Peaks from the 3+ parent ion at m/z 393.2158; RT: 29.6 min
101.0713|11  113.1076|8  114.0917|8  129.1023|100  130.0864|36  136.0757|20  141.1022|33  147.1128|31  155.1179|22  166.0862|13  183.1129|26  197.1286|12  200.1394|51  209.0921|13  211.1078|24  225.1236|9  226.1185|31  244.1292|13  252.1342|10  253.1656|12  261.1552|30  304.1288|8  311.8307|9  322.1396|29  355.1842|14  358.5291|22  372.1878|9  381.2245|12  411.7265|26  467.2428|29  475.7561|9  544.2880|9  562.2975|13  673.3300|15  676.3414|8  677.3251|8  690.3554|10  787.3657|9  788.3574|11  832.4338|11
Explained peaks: 147.1128 is y1+ | 261.1552 is y2+ | 355.1842 is y5++ | 411.7265 is y6++ | 475.7561 is y7++ | 129.1023 is y1-H2O+ | 130.0864 is y1-NH3+ | 244.1292 is y2-NH3+ | 372.1878 is y3-H2O+ | 467.2428 is y7-NH3++ | 211.1078 is b2-NH3+ | 200.1394 is a2+ | 562.2975 is internal LRYE | 101.0713 is Imm-Q | 136.0757 is Imm-Y
Proposed peptides:
  NLQLRYENK	99%
Modified residues: none | Molecular formula: C51H84N16O16 | Error: +0.4 ppm | Intensity explained: 54% | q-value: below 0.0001 | Source protein: Unconventional myosin-Ia (Myo1a, O88329) | Taxon: Mus musculus

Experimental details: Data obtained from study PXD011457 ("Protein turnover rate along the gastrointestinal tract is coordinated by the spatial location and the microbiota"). The material is from Mus musculus. Protease: trypsin. Fragmentation = HCD.